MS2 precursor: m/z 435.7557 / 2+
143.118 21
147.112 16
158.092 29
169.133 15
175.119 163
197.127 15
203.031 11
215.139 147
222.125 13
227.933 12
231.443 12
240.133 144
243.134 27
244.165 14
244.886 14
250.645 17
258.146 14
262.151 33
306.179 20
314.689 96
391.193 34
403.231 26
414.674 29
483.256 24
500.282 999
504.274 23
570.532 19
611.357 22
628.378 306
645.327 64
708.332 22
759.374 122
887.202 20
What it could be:
- LEKPVER [high]
Modified residues: none
Calculated mass: 869.4971 Da
Error: -0.3 ppm
Intensity explained: 81%
Bonds covered: 4 of 6
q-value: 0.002
Precursor neutral mass: 869.497 Da
Order not fixed by the main ion series: L1-E2, V5-E6
Interpreted peaks:
143.118 21 unknown
147.112 16 unknown
158.092 29 y1-NH3
169.133 15 int(PV-CO)
175.119 163 y1
197.127 15 int(PV)
203.031 11 unknown
215.139 147 a2
222.125 13 unknown
227.933 12 unknown
231.443 12 unknown
240.133 144 int(EK-H2O)
243.134 27 b2
244.165 14 unknown
244.886 14 unknown
250.645 17 y4++
258.146 14 int(EK)
262.151 33 unknown
306.179 20 y5-NH3++
314.689 96 y5++
391.193 34 unknown
403.231 26 y3
414.674 29 unknown
483.256 24 y4-NH3
500.282 999 y4
504.274 23 unknown
570.532 19 unknown
611.357 22 y5-NH3
628.378 306 y5
645.327 64 unknown
708.332 22 unknown
759.374 122 unknown
887.202 20 unknown

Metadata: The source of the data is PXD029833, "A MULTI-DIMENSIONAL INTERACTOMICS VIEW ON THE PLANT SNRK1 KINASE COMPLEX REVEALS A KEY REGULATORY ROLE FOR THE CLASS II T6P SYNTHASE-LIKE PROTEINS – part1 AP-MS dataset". Organism of origin: Arabidopsis thaliana. The enzyme used for digestion was trypsin.